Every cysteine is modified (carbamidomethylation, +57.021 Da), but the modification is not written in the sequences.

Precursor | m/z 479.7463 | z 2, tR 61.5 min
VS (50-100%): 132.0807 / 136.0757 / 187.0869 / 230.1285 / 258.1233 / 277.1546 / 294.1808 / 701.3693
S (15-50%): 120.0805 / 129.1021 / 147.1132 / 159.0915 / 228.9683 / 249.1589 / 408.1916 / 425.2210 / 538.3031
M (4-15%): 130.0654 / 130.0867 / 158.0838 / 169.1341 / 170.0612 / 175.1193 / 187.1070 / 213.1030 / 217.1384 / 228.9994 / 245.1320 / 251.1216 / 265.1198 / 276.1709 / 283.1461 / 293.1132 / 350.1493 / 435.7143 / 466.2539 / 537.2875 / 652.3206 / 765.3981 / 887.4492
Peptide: AWYLMFK (secure)
Error: -0.2 ppm
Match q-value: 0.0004
Precursor neutral mass: 957.478 Da
Residues the ladder does not order: none
Assignments: 147.11: y1, 294.18: y2, 425.22: y3, 538.30: y4, 701.37: y5, 887.45: y6, 258.12: b2, 129.10: y1-H2O, 130.09: y1-NH3, 276.17: y2-H2O, 277.15: y2-NH3, 408.19: y3-NH3, 435.71: y6-NH3^2, 230.13: a2, 217.14: int. LM-CO, 245.13: int. LM, 350.15: int. WY, 120.08: imm F, 136.08: imm Y, 159.09: imm W

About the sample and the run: Sample conditions: organism: Metallosphaera javensis; material: whole cells; treatment: none (host monoculture). The sample was digested using trypsin. The fragmentation method was HCD, and the measurements were made on Orbitrap Exploris 480.